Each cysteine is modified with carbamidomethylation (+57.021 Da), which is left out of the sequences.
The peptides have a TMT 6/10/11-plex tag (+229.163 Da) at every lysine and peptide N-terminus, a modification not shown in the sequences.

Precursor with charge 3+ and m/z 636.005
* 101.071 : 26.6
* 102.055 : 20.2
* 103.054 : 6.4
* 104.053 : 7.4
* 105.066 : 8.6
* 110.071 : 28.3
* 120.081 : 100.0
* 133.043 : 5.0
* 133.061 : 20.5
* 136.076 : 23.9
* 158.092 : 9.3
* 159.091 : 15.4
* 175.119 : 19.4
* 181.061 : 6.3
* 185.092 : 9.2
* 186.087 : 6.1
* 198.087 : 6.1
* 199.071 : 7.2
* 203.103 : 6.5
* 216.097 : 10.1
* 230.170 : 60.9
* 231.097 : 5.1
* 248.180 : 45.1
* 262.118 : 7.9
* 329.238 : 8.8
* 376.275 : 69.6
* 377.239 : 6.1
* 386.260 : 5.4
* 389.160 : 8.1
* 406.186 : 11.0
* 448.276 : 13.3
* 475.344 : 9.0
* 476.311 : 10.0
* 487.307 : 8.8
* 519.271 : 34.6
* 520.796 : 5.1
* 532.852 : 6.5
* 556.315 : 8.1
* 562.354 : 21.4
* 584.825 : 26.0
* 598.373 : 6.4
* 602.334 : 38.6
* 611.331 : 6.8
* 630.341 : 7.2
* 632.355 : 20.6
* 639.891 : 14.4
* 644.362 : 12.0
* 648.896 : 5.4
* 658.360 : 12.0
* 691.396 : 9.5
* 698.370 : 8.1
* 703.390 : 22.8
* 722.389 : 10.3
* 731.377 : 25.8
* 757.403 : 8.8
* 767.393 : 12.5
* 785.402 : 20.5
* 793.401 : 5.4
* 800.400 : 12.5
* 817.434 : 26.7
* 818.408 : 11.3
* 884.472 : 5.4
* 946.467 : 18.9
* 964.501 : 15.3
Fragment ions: 376.275 = y1 +K, 562.354 = y2 +W, 691.396 = y3 +E, 377.239 = b1 +F, 448.276 = b2 +A, 698.370 = b4 +YS, 785.402 = b5 +S, 884.472 = b6 +V, 767.393 = b5-H2O, 757.403 = a5, 102.055 = E immonium, 120.081 = F immonium, 136.076 = Y immonium, 159.091 = W immonium, 230.170 = intact tag
ID: FAYSSVTTEEWK (prob. 0.99)
Mods: only the fixed ones; Calculated mass: 1904.9926 Da; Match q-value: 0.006; Protein: Leukotriene A(4) hydrolase (LTA4H, A0A669BD80); Position in protein: 439-450; Precursor neutral mass: 1904.993 Da

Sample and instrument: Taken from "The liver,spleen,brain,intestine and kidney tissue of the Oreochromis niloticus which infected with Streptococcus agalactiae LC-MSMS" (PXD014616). Taxon: Oreochromis niloticus niloticus. Sample conditions: fraction: 10. The digest was prepared with trypsin. MS2 spectra: HCD, acquired on Q Exactive.